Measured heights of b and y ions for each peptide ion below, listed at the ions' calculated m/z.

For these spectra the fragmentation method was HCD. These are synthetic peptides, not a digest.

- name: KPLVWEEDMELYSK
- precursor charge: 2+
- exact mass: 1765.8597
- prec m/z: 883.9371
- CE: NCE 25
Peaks
147.113 / 35% "y1";
226.155 / 33% "b2";
234.145 / 59% "y2";
339.239 / 33% "b3";
397.208 / 42% "y3";
438.307 / 54% "b4";
510.292 / 22% "y4";
770.375 / 22% "y6";
819.890 / 77% "y13++";
1014.445 / 25% "y8";
1143.487 / 50% "y9";
1257.582 / 32% "b10";
1329.567 / 100% "y10";
1370.666 / 41% "b11";
1428.635 / 16% "y11";
1533.729 / 33% "b12";
1541.719 / 35% "y12";
1638.772 / 33% "y13"

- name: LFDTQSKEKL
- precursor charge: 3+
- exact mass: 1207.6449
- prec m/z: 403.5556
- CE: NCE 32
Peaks
132.102 / 30% "y1";
260.197 / 46% "y2";
261.160 / 11% "b2";
366.716 / 9% "y6++";
376.187 / 3% "b3";
389.239 / 21% "y3";
417.240 / 45% "y7++";
474.753 / 54% "y8++";
517.334 / 25% "y4";
539.282 / 18% "b9++";
548.288 / 35% "y9++";
604.366 / 100% "y5";
732.425 / 32% "y6";
833.473 / 56% "y7";
948.500 / 37% "y8"

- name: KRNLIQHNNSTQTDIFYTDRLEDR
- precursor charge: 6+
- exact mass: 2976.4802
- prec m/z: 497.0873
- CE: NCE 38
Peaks
175.119 / 100% "y1";
290.146 / 27% "y2";
313.211 / 5% "b5++";
344.690 / 26% "y5++";
373.544 / 10% "b9+++";
399.246 / 3% "b3";
402.204 / 9% "y6++";
402.555 / 7% "b10+++";
419.188 / 4% "y3";
445.770 / 13% "b7++";
452.728 / 34% "y7++";
502.791 / 17% "b8++";
512.330 / 4% "b4";
532.273 / 15% "y4";
534.259 / 77% "y8++";
559.812 / 29% "b9++";
603.329 / 20% "b10++";
607.794 / 74% "y9++";
625.414 / 10% "b5";
653.852 / 14% "b11++";
664.336 / 17% "y10++";
717.882 / 5% "b12++";
753.473 / 10% "b6";
768.406 / 6% "b13++";
825.919 / 9% "b14++";
890.532 / 4% "b7"

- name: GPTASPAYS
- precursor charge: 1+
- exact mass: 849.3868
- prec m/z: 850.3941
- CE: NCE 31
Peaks
155.081 / 7% "b2";
256.129 / 33% "b3";
269.113 / 40% "y2";
327.166 / 17% "b4";
414.198 / 23% "b5";
437.203 / 100% "y4";
524.235 / 23% "y5";
582.288 / 13% "b7";
745.352 / 9% "b8"

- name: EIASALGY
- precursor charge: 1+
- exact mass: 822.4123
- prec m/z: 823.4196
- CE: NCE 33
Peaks
182.081 / 30% "y1";
239.103 / 51% "y2";
243.134 / 100% "b2";
314.171 / 92% "b3";
352.187 / 38% "y3";
401.203 / 57% "b4";
472.240 / 87% "b5";
510.256 / 5% "y5";
585.324 / 11% "b6";
642.346 / 7% "b7"

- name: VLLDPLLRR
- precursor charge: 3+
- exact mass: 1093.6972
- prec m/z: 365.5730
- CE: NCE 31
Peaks
175.119 / 9% "y1";
213.160 / 4% "b2";
327.724 / 100% "y5++";
385.238 / 4% "y6++";
441.780 / 17% "y7++";
444.304 / 2% "y3";
498.322 / 17% "y8++";
557.388 / 1% "y4";
654.441 / 3% "y5";
769.468 / 1% "y6"

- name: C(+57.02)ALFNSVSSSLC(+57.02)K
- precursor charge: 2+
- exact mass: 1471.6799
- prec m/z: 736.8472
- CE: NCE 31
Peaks
147.113 / 28% "y1";
232.075 / 95% "b2";
307.143 / 22% "y2";
345.159 / 100% "b3";
420.228 / 7% "y3";
507.260 / 12% "y4";
594.292 / 15% "y5";
681.324 / 40% "y6";
780.392 / 18% "y7";
867.424 / 39% "y8";
981.467 / 59% "y9";
1128.535 / 40% "y10";
1241.620 / 15% "y11"

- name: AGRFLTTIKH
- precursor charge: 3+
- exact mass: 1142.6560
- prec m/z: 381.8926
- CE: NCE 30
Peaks
129.066 / 1% "b2";
156.077 / 100% "y1";
199.132 / 3% "y3++";
216.621 / 1% "b4++";
249.655 / 9% "y4++";
273.163 / 3% "b5++";
284.172 / 29% "y2";
285.167 / 18% "b3";
300.179 / 6% "y5++";
323.687 / 6% "b6++";
397.256 / 13% "y3";
432.235 / 27% "b4";
498.303 / 22% "y4";
536.817 / 8% "y9++";
545.319 / 34% "b5";
599.351 / 15% "y5";
646.367 / 8% "b6";
747.415 / 4% "b7"

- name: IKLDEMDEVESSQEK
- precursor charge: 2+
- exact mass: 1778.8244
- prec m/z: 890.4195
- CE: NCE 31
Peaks
147.113 / 30% "y1";
242.186 / 70% "b2";
276.155 / 17% "y2";
355.270 / 39% "b3";
404.214 / 13% "y3";
470.297 / 22% "b4";
491.246 / 30% "y4";
578.278 / 61% "y5";
599.340 / 9% "b5";
645.300 / 4% "b11++";
707.321 / 48% "y6";
730.380 / 13% "b6";
806.389 / 26% "y7";
833.877 / 91% "y14++";
845.407 / 22% "b7";
935.432 / 39% "y8";
974.450 / 13% "b8";
1050.459 / 48% "y9";
1073.518 / 13% "b9";
1181.499 / 48% "y10";
1202.561 / 9% "b10";
1310.542 / 35% "y11";
1425.569 / 70% "y12";
1538.653 / 100% "y13"

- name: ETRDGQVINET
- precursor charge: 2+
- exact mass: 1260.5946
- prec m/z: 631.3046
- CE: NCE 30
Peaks
120.066 / 11% "y1";
231.098 / 45% "b2";
249.108 / 9% "y2";
344.156 / 4% "b6++";
363.151 / 16% "y3";
387.199 / 4% "b3";
393.691 / 12% "b7++";
450.233 / 11% "b8++";
476.235 / 5% "y4";
502.226 / 3% "b4";
507.254 / 8% "b9++";
516.259 / 2% "y9++";
571.775 / 34% "b10++";
687.306 / 38% "b6";
786.374 / 93% "b7";
899.458 / 100% "b8";
1013.501 / 41% "b9";
1142.544 / 3% "b10"